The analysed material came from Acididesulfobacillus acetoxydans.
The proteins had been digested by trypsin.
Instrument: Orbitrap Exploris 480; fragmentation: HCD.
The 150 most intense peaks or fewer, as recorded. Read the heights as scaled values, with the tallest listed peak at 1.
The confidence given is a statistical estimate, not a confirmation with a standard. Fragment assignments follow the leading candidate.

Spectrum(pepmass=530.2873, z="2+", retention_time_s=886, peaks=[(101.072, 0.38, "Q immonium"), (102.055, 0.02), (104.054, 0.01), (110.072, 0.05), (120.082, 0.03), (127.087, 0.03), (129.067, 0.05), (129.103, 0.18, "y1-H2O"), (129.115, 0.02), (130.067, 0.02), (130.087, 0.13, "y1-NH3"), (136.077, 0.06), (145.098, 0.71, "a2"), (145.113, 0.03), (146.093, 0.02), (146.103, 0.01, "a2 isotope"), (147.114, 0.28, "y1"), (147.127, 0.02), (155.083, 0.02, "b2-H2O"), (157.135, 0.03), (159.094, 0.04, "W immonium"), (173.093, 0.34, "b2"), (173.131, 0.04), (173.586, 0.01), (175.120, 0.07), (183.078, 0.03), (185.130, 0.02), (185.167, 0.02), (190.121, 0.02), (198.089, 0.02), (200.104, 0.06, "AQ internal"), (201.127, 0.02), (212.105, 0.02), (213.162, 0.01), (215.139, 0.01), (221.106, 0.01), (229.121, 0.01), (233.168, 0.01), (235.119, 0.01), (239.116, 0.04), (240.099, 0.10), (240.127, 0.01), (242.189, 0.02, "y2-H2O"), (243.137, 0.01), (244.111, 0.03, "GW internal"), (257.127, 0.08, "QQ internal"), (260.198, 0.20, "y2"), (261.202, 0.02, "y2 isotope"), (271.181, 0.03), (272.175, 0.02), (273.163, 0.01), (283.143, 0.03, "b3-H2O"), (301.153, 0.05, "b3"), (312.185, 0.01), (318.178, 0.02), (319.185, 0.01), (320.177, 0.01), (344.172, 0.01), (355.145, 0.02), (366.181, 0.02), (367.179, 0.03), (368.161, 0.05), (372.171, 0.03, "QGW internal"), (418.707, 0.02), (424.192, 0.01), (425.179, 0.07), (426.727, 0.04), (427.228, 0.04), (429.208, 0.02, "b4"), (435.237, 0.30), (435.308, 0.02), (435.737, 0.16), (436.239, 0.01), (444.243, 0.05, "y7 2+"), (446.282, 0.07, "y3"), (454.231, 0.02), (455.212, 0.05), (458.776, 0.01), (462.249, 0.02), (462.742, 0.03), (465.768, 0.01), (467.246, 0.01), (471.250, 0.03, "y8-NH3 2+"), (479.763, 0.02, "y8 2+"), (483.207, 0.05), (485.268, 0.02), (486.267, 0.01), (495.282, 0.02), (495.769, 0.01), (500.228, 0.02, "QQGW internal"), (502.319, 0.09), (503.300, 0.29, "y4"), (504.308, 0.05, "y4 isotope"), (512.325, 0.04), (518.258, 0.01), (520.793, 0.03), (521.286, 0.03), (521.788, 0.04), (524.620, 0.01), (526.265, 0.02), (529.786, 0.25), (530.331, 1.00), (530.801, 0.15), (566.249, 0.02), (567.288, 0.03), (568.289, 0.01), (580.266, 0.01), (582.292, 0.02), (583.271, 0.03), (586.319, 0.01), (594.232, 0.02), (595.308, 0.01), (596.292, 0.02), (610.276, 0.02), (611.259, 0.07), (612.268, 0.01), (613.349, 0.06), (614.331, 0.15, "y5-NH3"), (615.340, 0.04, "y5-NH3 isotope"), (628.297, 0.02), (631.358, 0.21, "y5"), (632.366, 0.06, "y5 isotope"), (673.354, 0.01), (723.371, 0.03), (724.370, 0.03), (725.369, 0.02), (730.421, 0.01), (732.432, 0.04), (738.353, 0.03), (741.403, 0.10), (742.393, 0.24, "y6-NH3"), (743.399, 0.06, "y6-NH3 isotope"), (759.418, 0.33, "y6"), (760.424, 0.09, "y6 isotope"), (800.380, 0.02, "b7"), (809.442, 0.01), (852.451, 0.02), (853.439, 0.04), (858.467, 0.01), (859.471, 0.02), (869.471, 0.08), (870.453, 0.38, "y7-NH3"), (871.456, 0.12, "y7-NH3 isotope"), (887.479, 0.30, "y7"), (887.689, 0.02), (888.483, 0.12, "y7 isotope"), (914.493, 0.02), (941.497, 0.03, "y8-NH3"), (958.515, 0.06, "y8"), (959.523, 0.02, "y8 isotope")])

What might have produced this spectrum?
TAQQQGWLK
Certainty: high, 99%